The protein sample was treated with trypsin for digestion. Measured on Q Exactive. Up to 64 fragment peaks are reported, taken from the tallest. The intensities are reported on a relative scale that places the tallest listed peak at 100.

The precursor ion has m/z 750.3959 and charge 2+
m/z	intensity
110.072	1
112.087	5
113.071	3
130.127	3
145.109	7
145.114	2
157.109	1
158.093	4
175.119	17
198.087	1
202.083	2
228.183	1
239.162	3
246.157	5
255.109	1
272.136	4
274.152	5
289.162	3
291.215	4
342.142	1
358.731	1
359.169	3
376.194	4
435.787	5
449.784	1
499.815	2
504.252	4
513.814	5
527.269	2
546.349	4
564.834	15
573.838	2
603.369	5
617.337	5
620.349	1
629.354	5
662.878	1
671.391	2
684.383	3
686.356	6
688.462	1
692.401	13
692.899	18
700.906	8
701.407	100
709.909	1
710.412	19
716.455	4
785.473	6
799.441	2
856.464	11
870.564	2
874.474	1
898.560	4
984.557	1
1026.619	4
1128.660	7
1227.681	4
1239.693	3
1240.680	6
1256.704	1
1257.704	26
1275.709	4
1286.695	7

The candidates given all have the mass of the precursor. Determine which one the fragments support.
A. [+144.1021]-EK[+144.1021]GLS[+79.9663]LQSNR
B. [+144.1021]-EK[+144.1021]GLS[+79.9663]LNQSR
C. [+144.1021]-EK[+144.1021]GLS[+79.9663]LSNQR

Answer: A, [+144.1021]-EK[+144.1021]GLS[+79.9663]LQSNR. Counting the matched b and y ions gives 9 for A, 7 for B and 7 for C.

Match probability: 99%
Explained peaks:
701.41  precursor-H3PO4 2+
175.12  y1
564.83  y9-H3PO4 2+
856.46  y8-H3PO4
145.11  whole tag
1128.66  y9-H3PO4
686.36  y6-H3PO4
785.47  b5-H3PO4
513.81  b7-H3PO4 2+
603.37  b3
617.34  y5
274.15  b1
112.09  Imm-R-NH3
246.16  a1
716.46  b4
158.09  y1-NH3
272.14  y2-NH3
376.19  y3
898.56  b6-H3PO4
1026.62  b7-H3PO4
546.35  b2
504.25  y4
289.16  y2
359.17  y3-NH3
799.44  y7-H3PO4
202.08  int(SN)
688.46  a4
449.78  b6-H3PO4 2+
157.11  y1-H2O